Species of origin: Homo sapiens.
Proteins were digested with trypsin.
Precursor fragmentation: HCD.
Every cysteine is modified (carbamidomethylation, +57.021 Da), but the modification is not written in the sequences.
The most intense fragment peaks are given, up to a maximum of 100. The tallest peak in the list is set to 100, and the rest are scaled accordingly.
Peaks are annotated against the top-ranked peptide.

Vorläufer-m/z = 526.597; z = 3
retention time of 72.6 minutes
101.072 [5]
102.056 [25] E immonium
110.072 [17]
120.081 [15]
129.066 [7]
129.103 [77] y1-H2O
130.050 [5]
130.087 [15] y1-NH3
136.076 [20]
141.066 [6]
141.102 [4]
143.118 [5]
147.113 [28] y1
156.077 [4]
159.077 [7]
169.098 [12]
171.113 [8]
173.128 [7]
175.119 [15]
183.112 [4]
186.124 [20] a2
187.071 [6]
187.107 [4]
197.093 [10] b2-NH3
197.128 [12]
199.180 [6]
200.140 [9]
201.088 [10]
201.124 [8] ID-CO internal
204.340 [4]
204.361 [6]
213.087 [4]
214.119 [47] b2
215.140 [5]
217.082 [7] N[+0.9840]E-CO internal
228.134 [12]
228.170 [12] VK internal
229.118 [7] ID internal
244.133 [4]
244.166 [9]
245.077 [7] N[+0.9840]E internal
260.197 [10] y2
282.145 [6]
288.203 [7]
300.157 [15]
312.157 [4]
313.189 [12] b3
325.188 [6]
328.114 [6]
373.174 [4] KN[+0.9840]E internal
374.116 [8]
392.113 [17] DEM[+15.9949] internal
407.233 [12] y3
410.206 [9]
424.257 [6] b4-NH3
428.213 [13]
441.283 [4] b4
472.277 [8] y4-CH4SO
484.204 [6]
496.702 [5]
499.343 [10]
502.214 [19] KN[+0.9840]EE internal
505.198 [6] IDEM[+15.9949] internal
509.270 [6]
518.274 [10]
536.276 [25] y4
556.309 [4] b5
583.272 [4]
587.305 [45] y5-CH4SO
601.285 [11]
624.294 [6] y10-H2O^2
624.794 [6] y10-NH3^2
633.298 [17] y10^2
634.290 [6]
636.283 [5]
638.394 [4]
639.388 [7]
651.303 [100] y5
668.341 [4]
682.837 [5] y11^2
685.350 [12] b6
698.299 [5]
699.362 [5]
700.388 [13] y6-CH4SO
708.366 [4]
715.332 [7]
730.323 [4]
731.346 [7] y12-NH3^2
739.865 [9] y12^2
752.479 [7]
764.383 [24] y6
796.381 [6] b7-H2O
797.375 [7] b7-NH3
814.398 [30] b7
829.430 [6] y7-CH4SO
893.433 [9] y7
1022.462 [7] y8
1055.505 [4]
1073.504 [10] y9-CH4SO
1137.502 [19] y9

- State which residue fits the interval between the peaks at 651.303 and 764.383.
  The distance between the peaks is 113.080, which fits the residue mass of leucine or isoleucine (L/I), 113.084.

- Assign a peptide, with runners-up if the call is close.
  VNVKN[+0.9840]EEIDEM[+15.9949]IK
Chance of being right: 0.99

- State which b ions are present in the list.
  b2, b3, b4, b5, b6 and b7.

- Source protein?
  Myosin regulatory light chain 2, ventricular/cardiac muscle isoform (MYL2, P10916), residues 59 to 71.

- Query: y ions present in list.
  y1, y2, y3, y4, y5, y6, y7, y8, y9, y10, y11 and y12.

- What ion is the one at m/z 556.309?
  The peak at m/z 556.309 is assigned to b5, which represents the first 5 residues (VNVKN), charge 1+.